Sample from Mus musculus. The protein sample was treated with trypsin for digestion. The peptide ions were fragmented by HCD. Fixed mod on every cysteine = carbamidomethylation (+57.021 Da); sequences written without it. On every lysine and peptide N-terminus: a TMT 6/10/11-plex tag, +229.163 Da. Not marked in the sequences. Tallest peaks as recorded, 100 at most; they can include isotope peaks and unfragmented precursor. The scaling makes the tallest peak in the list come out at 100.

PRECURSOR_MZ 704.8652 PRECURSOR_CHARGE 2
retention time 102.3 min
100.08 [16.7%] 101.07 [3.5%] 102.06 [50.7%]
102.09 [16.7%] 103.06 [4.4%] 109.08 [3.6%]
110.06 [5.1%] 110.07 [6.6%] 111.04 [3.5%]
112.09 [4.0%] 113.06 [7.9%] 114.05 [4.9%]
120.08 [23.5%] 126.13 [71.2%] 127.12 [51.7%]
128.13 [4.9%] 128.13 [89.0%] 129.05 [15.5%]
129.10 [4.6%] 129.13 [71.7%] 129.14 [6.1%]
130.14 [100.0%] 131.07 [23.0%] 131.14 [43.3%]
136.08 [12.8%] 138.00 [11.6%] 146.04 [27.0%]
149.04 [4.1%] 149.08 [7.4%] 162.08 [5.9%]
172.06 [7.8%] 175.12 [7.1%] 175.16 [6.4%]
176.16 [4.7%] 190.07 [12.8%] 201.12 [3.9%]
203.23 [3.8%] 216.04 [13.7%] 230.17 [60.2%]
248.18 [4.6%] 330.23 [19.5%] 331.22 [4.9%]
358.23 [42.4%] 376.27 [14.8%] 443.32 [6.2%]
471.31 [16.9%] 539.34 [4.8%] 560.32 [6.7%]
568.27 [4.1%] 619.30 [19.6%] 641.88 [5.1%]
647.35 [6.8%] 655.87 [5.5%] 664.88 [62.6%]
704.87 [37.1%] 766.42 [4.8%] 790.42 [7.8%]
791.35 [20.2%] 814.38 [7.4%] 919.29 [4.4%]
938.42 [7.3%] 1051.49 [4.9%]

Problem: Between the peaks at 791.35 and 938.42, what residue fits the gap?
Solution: Observed difference: 147.07. Matching residue: phenylalanine (F). Residue mass: 147.07.

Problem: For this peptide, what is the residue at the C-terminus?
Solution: K = lysine.

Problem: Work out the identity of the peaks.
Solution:
101.07,imm. Q
120.08,imm. F
126.13,reporter ion
127.12,reporter ion
128.13,reporter ion
128.13,reporter ion
129.13,reporter ion
129.14,reporter ion
130.14,reporter ion
131.14,reporter ion
136.08,imm. Y
216.04,imm. Y(ph)
230.17,intact tag
330.23,a1
358.23,b1
376.27,y1
443.32,a2
471.31,b2
619.30,y2
655.87,prec-H3PO4²⁺
704.87,prec²⁺
790.42,b5
791.35,y4
938.42,y5
1051.49,y6

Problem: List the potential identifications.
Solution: QIFGDY(ph)K
Estimated confidence: 0.99

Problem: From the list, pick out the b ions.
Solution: b1, b2 and b5.

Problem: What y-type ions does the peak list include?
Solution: y1, y2, y4, y5 and y6.

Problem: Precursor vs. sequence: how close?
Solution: Since the calculated m/z is 704.8675, the error works out to -3.3 ppm.

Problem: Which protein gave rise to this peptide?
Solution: Myelin proteolipid protein (Plp1, P60202), residues 99 to 105.